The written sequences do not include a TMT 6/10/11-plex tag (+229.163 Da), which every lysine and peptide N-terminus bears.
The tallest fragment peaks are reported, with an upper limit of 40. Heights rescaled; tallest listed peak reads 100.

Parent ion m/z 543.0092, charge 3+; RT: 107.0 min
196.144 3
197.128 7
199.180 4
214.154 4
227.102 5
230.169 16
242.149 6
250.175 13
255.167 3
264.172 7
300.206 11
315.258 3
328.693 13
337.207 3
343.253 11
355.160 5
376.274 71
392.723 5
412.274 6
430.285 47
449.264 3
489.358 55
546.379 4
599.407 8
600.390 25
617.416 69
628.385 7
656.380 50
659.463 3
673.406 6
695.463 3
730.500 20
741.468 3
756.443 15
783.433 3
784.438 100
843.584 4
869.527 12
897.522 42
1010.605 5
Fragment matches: y1 (376.27), y2 (489.36), y3 (617.42), y4 (730.50), y5 (843.58), b1 (343.25), b2 (430.29), b4 (656.38), b5 (784.44), b6 (897.52), b7 (1010.61), y3-H2O (599.41), y3-NH3 (600.39), b2-H2O (412.27), a1 (315.26), a4 (628.39), a5 (756.44), a6 (869.53), int(QL-CO) (214.15), int(PE) (227.10), int(QL) (242.15), int(PEQ) (355.16), intact tag (230.17)
Assignment: LSPEQLIQIK, probability 0.99
Elemental formula: C69[13C]8H133N15[15N]2O20
Error: -3.9 ppm
Backbone bonds with an ion: 8 of 9
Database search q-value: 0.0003
Protein: Probable prefoldin subunit 5 (Pfdn5, Q9VCZ8)
Protein positions: 19-28
Taxon: Drosophila melanogaster
Order not shown by the fragments: P3-E4

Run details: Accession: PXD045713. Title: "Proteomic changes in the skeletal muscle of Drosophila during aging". The sample was taken from Drosophila melanogaster. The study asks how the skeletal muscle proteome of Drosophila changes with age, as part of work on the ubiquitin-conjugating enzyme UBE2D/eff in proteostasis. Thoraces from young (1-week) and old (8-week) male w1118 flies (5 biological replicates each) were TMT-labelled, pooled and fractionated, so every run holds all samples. Conditions of this sample: run type: fraction series; strain: w1118; material: thorax (skeletal muscle), male; mixed conditions: age 1 week and 8 weeks; fraction: 4. The proteins were cleaved with trypsin. MS/MS on Orbitrap Fusion, fragmentation by HCD.